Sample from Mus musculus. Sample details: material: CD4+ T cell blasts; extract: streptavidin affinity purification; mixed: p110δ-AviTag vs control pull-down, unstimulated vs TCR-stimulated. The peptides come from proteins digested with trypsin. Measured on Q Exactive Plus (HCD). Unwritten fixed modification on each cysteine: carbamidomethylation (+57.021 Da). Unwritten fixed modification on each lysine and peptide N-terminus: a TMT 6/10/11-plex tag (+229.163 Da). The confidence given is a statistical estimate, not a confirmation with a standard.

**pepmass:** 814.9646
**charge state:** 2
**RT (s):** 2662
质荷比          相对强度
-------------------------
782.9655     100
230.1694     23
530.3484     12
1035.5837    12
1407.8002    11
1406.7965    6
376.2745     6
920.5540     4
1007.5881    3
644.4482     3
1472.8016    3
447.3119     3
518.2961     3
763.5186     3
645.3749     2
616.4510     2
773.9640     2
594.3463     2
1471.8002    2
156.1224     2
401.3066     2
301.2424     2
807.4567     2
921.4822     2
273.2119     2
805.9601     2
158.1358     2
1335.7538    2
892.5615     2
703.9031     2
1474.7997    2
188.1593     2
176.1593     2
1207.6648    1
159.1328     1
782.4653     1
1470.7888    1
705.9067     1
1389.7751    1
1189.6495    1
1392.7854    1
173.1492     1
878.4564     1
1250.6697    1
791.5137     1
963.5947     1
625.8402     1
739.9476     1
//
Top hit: GKFEDM[+15.9949]AK [near certain]
Modified residues: oxidation on M6 | Elemental formula: C64[13C]12H124N13[15N]3O20S | Share of listed intensity explained: 75% | Bond coverage: 6 of 7 | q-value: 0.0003 | Measured neutral mass: 1627.915 Da
Assigned peaks:
782.9655	prec-CH4SO^2
230.1694	whole tag
530.3484	y3-CH4SO
1035.5837	b5
376.2745	y1
920.5540	b4
1007.5881	a5
644.4482	b2
447.3119	y2
518.2961	b5^2
763.5186	a3
645.3749	y4-CH4SO
616.4510	a2
594.3463	y3
921.4822	y6-CH4SO
805.9601	prec-H2O^2
892.5615	a4
791.5137	b3